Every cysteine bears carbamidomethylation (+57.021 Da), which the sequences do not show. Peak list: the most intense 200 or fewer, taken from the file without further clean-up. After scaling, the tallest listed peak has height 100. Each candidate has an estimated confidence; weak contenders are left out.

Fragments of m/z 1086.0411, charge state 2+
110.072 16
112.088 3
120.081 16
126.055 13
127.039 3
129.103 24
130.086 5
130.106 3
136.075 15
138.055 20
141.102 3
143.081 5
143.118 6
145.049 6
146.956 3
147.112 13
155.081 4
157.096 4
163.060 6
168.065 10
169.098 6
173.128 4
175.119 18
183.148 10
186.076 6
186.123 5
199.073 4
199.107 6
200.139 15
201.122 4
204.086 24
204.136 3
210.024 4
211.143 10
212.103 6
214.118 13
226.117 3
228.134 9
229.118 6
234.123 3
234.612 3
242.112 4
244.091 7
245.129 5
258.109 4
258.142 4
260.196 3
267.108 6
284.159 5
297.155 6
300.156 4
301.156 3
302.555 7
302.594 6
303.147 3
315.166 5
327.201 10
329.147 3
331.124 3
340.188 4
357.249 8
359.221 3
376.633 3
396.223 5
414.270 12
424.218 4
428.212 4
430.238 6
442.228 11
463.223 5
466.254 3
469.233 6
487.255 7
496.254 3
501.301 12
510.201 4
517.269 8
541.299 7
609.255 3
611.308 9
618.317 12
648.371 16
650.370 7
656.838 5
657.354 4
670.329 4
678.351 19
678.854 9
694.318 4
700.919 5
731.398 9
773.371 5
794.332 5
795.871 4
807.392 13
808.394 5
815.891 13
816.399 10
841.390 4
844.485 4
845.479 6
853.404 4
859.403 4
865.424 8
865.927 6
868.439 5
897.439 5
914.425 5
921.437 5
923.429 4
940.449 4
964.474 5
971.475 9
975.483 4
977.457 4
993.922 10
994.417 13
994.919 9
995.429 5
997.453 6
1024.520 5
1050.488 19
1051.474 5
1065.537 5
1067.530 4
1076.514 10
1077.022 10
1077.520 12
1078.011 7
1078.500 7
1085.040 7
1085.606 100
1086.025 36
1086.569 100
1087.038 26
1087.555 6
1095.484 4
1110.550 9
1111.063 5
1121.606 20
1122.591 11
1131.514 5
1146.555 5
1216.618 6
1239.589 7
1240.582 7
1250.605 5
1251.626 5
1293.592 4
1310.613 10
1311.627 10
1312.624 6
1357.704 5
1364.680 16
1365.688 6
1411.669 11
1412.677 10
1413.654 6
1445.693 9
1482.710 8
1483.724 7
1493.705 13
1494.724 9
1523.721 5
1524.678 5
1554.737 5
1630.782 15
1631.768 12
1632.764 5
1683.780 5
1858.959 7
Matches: {"AAALDVHENEPYNVFSGPLK": 0.99}
Mods: none | Theoretical neutral mass: 2170.0695 Da | Explained intensity: 28% | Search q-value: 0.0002 | Measured neutral mass: 2170.068 Da | Order taken from the database: P11-Y12, N13-V14
Assigned peaks: 147.112 is y1 +K, 260.196 is y2 +L, 357.249 is y3 +P, 414.270 is y4 +G, 501.301 is y5 +S, 648.371 is y6 +F, 1121.606 is y10, 1364.680 is y12 +NE, 1493.705 is y13 +E, 1630.782 is y14 +H, 815.891 is y14^2, 865.424 is y15^2 +V, 143.081 is b2 +AA, 214.118 is b3 +A, 327.201 is b4 +L, 442.228 is b5 +D, 541.299 is b6 +V, 678.351 is b7 +H, 807.392 is b8 +E, 921.437 is b9 +N, 1050.488 is b10 +E, 1310.613 is b12 +PY, 1523.721 is b14 +NV, 129.103 is y1-H2O, 130.086 is y1-NH3, 914.425 is y16-NH3^2, 424.218 is b5-H2O, 1293.592 is b12-NH3, 186.123 is a3, 242.112 is int. SGP, 300.156 is int. ALD, 110.072 is imm. H, 120.081 is imm. F, 136.075 is imm. Y, 130.106 is y1-H2O M+1, 808.394 is b8 M+1, 816.399 is y14^2 M+1, 865.927 is y15^2 M+1, 1311.627 is b12 M+1, 1312.624 is b12 M+2, 1365.688 is y12 M+1

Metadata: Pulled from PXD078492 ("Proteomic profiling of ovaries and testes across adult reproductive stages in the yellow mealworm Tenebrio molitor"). Taxonomy: Tenebrio molitor. Experimental condition: material: ovary; time: 1 days post-eclosion. The proteins were cleaved with trypsin. The peptide ions were fragmented by HCD; the mass spectrometer was Q Exactive HF.